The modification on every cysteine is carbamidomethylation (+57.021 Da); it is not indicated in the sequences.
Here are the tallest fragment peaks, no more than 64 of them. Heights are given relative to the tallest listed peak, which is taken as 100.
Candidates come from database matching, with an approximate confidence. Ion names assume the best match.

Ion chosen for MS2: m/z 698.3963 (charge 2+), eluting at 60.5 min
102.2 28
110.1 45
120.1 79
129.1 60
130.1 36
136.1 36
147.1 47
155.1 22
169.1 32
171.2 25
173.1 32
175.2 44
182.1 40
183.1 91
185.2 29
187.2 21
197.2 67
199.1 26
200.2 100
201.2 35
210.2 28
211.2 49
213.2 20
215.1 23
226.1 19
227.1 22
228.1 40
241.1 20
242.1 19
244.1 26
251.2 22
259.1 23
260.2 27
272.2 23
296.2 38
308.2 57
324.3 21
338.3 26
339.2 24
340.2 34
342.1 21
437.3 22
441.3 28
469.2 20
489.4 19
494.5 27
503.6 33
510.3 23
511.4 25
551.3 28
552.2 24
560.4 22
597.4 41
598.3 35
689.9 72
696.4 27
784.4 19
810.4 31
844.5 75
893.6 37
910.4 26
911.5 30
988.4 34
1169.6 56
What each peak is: 147.1 = y1+ +K; 260.2 = y2+ +L; 510.3 = y4+ +HL; 597.4 = y5+ +S; 696.4 = y6+ +V; 910.4 = y8+ +TL; 228.1 = b2+ +QV; 129.1 = y1-H2O+; 210.2 = b2-H2O+; 211.2 = b2-NH3+; 340.2 = b3-NH3+; 469.2 = b4-NH3+; 200.2 = a2+; 110.1 = immonium H
Peptide call: QVEETLVSHLLK (99%)
Modified residues: none
Elemental formula: C62H106N16O20
Calculated monoisotopic mass: 1394.7769 Da
Precursor mass error: +0.8 ppm
Backbone bonds with an ion: 7 of 11
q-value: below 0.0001
Order not fixed by the main ion series: Q1-V2, T5-L6, H9-L10

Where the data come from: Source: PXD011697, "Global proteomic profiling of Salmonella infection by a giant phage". Taxon: Salmonella phage SPN3US. Recorded for this sample: material: cells; medium: M9CA medium with glucose. Peptides were generated by digestion with trypsin. Acquired on Orbitrap Fusion Lumos. The fragment scans are low resolution (about ±0.5 m/z).